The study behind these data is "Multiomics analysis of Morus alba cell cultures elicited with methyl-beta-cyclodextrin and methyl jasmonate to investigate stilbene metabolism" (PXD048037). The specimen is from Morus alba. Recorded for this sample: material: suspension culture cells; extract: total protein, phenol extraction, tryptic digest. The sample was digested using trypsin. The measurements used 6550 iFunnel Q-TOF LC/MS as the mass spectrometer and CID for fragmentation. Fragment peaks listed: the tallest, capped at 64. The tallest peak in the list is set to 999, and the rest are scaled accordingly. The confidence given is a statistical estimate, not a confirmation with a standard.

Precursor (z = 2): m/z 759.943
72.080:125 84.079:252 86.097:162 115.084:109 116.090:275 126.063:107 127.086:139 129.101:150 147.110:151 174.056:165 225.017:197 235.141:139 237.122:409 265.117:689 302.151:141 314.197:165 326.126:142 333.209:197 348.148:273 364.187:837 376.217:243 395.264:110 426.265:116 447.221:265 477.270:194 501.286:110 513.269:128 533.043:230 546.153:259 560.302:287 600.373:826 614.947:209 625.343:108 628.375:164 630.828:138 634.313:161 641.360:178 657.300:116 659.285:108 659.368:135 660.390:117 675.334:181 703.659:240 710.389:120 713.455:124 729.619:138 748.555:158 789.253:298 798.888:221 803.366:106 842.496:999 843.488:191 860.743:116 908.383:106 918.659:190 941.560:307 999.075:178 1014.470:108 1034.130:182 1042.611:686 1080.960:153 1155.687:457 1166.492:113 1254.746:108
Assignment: none found
Precursor neutral mass: 1517.871 Da